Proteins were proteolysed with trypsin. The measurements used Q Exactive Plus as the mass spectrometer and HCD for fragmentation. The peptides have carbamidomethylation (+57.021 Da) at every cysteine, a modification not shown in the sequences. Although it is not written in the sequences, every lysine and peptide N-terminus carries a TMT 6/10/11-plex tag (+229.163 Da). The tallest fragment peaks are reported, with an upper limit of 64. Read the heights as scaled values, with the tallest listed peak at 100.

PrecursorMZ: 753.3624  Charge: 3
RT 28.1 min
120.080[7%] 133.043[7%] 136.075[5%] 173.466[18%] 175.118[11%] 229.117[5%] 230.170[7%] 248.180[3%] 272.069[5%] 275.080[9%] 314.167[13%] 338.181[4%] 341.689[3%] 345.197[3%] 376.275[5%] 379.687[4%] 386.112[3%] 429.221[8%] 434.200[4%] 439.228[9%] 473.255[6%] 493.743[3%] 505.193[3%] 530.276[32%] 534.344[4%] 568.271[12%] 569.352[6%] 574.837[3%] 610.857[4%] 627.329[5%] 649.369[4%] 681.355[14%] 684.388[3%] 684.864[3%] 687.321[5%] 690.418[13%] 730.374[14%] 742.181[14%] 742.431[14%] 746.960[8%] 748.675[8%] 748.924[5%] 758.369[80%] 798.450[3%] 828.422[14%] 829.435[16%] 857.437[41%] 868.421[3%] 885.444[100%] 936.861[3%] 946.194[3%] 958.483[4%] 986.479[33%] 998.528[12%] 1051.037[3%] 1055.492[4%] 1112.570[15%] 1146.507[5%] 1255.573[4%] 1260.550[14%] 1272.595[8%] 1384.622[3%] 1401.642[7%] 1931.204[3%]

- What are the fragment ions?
  120.080 (imm(F)) | 133.043 (imm(C(cam))) | 136.075 (imm(Y)) | 175.118 (y1) | 229.117 (internal-VE) | 230.170 (intact tag) | 275.080 (internal-CN) | 338.181 (y2) | 345.197 (b1) | 439.228 (y3) | 473.255 (b2) | 530.276 (b3) | 568.271 (y4) | 627.329 (b4) | 681.355 (y5) | 730.374 (a5) | 758.369 (b5) | 828.422 (y6) | 857.437 (b6) | 868.421 (y7-NH3) | 885.444 (y7) | 958.483 (a7) | 986.479 (b7) | 998.528 (y8) | 1112.570 (y9) | 1146.507 (b8) | 1255.573 (y10-NH3) | 1260.550 (b9) | 1272.595 (y10) | 1384.622 (y11-NH3) | 1401.642 (y11)

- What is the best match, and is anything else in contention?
  DQGPMVECNIGFIETYR [99%]

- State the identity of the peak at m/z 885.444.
  The identity of the m/z 885.444 peak is y7: the last 7 residues (GFIETYR), charge 1+.

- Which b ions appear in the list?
  b1, b2, b3, b4, b5, b6, b7, b8 and b9.

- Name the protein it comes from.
  Dipeptidyl peptidase 3 (CTHT_0009590, G0S0D1, Chaetomium thermophilum), residues 302 to 318.